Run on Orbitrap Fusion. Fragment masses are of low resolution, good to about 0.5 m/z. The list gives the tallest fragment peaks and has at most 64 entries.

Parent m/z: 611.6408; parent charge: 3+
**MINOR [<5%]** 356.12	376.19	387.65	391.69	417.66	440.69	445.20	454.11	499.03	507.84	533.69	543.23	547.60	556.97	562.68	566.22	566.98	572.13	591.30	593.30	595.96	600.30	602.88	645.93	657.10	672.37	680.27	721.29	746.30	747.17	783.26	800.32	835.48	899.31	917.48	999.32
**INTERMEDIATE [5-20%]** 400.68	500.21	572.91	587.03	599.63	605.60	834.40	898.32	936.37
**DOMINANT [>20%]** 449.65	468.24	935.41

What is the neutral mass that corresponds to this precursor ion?
1831.901 Da [(m/z − 1.00728) × 3].

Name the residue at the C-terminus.
Residue: lysine (K).

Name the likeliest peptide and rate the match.
[+229.1629]-TFDQLTPEES[+79.9663]K[+229.1629] (prob. 99%)

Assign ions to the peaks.
543.23 -> y2+ | 898.32 -> y5+ | 449.65 -> y5++ | 500.21 -> y6++ | 593.30 -> b3+ | 721.29 -> b4+ | 834.40 -> b5+ | 417.66 -> b5++ | 935.41 -> b6+ | 468.24 -> b6++ | 445.20 -> y2-H3PO4+ | 400.68 -> y5-H3PO4++ | 605.60 -> parent-H2O+++ | 835.48 -> b5+ isotope | 899.31 -> y5+ isotope | 936.37 -> b6+ isotope

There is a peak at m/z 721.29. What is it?
It is b4+ at m/z 721.29: the first 4 residues (TFDQ), charge 1+.